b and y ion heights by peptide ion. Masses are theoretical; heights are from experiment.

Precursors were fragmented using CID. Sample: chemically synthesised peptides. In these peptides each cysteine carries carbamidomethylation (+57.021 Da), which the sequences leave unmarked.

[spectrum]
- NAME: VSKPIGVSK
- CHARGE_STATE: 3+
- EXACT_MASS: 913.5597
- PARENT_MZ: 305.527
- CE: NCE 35
147.113   25 "y1+"
187.108   49 "b2+"
195.621   25 "y4++"
206.631   12 "b4++"
234.145   37 "y2+"
263.173   37 "b5++"
291.684   25 "b6++"
300.689   12 "y6++"
333.213   25 "y3+"
341.218   345 "b7++"
364.737   148 "y7++"
384.734   12 "b8++"
390.235   111 "y4+"
408.253   999 "y8++"
600.372   37 "y6+"

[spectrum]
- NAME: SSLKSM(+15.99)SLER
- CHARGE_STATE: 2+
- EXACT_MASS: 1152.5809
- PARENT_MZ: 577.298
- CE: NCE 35
175.119   54 "y1+"
304.162   54 "y2+"
416.250   54 "b4+"
417.246   54 "y3+"
433.724   270 "y7++"
490.266   324 "y8++"
503.282   54 "b5+"
504.278   135 "y4+"
533.782   108 "y9++"
650.318   27 "b6+"
651.313   135 "y5+"
738.345   999 "y6+"
850.434   27 "b8+"
866.440   216 "y7+"
979.524   108 "y8+"

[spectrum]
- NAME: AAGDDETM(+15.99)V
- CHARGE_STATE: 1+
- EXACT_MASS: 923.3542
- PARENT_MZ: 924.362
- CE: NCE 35
265.122   20 "y2+"
315.130   20 "b4+"
366.169   300 "y3+"
430.157   60 "b5+"
495.212   50 "y4+"
559.199   200 "b6+"
610.239   70 "y5+"
660.247   519 "b7+"
725.266   290 "y6+"
782.287   639 "y7+"
807.283   999 "b8+"
853.324   60 "y8+"

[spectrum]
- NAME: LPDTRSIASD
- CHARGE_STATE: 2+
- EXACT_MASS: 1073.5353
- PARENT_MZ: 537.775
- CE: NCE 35
211.144   20 "b2+"
221.077   100 "y2+"
292.114   40 "y3+"
326.171   30 "b3+"
335.680   20 "b6++"
375.193   30 "y7++"
392.222   20 "b7++"
405.198   40 "y4+"
427.219   50 "b4+"
432.707   40 "y8++"
471.256   80 "b9++"
481.233   999 "y9++"
492.230   20 "y5+"
583.320   20 "b5+"
648.331   20 "y6+"
670.352   40 "b6+"
749.379   70 "y7+"
783.436   140 "b7+"
854.473   210 "b8+"
864.406   180 "y8+"
941.505   20 "b9+"
961.458   100 "y9+"

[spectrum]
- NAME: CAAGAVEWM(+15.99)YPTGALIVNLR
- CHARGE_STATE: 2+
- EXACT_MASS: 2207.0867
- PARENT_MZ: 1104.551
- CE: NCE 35
360.134   10 "b4+"
402.246   120 "y3+"
431.171   70 "b5+"
501.314   220 "y4+"
527.324   20 "y10++"
530.239   100 "b6+"
608.856   40 "y11++"
614.398   150 "y5+"
659.282   130 "b7+"
682.374   60 "y12++"
727.482   170 "y6+"
775.413   110 "y13++"
798.520   60 "y7+"
839.935   60 "y14++"
845.361   150 "b8+"
855.541   150 "y8+"
889.469   80 "y15++"
924.987   90 "y16++"
953.498   80 "y17++"
956.589   110 "y9+"
989.017   180 "y18++"
992.396   160 "b9+"
1024.535   100 "y19++"
1053.641   999 "y10+"
1155.460   300 "b10+"
1216.705   430 "y11+"
1252.513   50 "b11+"
1353.560   60 "b12+"
1363.740   240 "y12+"
1410.582   50 "b13+"
1481.619   100 "b14+"
1549.820   280 "y13+"
1594.703   60 "b15+"
1678.862   300 "y14+"
1707.787   110 "b16+"
1777.931   80 "y15+"
1806.855   90 "b17+"
1848.968   30 "y16+"
1920.898   30 "b18+"

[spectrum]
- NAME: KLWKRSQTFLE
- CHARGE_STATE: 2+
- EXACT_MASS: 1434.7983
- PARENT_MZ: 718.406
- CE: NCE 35
261.145   30 "y2+"
428.266   20 "b3+"
464.280   10 "b7++"
514.804   50 "b8++"
556.361   30 "b4+"
588.338   210 "b9++"
597.817   120 "y9++"
637.319   30 "y5+"
644.880   999 "b10++"
654.359   180 "y10++"
712.462   20 "b5+"
799.494   20 "b6+"
880.452   90 "y7+"
927.552   70 "b7+"
1008.547   70 "y8+"
1028.600   20 "b8+"
1175.668   20 "b9+"
1194.627   110 "y9+"
1307.711   30 "y10+"

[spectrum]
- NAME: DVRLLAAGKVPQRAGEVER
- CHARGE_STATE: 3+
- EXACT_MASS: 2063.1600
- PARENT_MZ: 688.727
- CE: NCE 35
403.230   285 "y3+"
512.319   143 "b10++"
521.275   143 "y9++"
660.331   143 "y6+"
663.368   143 "y12++"
698.886   143 "y13++"
734.405   285 "y14++"
790.947   428 "y15++"
831.476   571 "b16++"
847.489   713 "y16++"
945.531   999 "b18++"